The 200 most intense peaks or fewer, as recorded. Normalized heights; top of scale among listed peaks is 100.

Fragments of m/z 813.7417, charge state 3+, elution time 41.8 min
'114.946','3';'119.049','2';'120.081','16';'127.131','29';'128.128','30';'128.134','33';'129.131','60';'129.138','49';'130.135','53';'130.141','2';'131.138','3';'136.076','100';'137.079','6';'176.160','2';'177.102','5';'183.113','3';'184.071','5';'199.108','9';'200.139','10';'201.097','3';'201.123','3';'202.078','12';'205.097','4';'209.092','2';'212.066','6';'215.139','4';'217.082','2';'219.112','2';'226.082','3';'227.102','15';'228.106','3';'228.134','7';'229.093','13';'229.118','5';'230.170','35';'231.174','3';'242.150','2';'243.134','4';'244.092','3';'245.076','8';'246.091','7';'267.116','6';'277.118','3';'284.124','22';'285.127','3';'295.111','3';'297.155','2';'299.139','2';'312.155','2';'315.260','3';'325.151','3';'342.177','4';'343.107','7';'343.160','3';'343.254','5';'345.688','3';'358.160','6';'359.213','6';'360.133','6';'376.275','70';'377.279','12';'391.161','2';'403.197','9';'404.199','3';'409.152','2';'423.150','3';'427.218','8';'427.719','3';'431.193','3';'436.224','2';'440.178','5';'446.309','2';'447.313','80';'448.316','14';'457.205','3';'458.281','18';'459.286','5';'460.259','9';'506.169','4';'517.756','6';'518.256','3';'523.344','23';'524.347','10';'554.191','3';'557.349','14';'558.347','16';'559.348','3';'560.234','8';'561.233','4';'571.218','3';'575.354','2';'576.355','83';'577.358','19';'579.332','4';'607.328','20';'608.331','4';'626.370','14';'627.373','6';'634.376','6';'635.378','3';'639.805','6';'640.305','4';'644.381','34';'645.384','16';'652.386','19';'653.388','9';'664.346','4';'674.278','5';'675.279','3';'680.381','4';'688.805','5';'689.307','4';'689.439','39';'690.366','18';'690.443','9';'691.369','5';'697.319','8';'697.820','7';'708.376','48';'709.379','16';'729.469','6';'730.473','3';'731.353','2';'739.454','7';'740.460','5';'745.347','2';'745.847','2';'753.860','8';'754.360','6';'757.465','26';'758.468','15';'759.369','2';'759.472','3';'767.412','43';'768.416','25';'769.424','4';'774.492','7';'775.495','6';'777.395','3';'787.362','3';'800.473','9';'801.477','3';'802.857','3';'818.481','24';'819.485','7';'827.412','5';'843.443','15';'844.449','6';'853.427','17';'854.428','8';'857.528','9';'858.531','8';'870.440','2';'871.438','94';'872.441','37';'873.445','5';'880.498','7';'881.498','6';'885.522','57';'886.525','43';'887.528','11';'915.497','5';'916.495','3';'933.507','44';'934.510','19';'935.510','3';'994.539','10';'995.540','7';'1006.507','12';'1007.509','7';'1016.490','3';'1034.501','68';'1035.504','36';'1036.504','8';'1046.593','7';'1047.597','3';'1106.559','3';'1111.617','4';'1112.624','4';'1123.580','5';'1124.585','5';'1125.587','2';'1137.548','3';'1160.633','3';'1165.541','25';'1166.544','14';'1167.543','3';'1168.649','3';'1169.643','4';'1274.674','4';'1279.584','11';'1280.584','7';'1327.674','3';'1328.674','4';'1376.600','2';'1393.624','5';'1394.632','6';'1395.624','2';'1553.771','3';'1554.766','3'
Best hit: no peptide assigned

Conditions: The sample derives from Chryseobacterium sp. P567. Proteins were subjected to digestion with trypsin. Tandem mass spectra were obtained on Orbitrap Exploris 480 by means of HCD fragmentation.